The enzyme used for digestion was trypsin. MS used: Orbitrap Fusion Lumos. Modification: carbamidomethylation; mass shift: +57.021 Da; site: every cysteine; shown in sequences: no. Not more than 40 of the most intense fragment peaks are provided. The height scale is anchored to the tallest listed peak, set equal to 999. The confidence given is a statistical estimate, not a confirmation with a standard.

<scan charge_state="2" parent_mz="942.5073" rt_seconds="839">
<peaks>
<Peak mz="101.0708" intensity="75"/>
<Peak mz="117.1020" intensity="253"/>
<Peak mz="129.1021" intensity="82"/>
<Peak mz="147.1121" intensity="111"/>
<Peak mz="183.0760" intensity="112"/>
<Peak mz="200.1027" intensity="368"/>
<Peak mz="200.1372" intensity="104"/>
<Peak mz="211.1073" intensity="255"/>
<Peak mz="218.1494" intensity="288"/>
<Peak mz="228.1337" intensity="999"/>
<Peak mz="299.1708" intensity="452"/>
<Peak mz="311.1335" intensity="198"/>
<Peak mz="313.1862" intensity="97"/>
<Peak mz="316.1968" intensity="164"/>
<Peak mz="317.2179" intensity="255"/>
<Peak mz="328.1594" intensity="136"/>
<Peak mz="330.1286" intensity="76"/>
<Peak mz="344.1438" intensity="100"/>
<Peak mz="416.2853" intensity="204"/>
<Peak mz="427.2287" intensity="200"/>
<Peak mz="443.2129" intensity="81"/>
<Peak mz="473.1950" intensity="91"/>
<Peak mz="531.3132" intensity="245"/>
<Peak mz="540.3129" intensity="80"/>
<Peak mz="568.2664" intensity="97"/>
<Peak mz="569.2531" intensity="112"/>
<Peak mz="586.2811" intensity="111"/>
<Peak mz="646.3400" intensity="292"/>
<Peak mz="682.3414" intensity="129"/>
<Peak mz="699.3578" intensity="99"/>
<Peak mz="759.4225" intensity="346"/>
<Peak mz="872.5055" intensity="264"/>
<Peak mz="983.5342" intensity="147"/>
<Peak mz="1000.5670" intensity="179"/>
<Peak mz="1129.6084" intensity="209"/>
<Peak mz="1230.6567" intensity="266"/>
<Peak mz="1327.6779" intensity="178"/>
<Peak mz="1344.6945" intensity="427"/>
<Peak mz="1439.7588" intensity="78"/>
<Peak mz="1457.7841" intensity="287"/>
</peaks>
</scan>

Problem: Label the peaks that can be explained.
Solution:
- 147.1121: y1 +K
- 218.1494: y2 +A
- 317.2179: y3 +V
- 416.2853: y4 +V
- 531.3132: y5 +D
- 646.3400: y6 +D
- 759.4225: y7 +L
- 872.5055: y8 +L
- 1000.5670: y9 +Q
- 1129.6084: y10 +E
- 1230.6567: y11 +T
- 1344.6945: y12 +N
- 1457.7841: y13 +L
- 228.1337: b2 +VQ
- 299.1708: b3 +A
- 427.2287: b4 +Q
- 540.3129: b5 +L
- 129.1021: y1-H2O
- 983.5342: y9-NH3
- 1327.6779: y12-NH3
- 1439.7588: y13-H2O
- 211.1073: b2-NH3
- 200.1372: a2
- 200.1027: internal QA
- 313.1862: internal AQL
- 328.1594: internal QAQ
- 330.1286: internal DDV
- 344.1438: internal LDD
- 443.2129: internal LDDV
- 473.1950: internal NTEQ
- 101.0708: immonium Q

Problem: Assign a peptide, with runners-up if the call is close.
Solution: VQAQLNTEQLLDDVVAK [almost certain, 99%]

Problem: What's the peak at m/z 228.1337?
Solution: That's b2 at m/z 228.1337, in other words the first 2 residues (VQ), charge 1+.

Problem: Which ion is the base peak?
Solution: That peak, m/z 228.1337, is b2: the first 2 residues (VQ), charge 1+.

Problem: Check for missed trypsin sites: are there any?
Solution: Zero missed sites.

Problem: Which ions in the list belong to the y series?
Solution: y1, y2, y3, y4, y5, y6, y7, y8, y9, y10, y11, y12 and y13.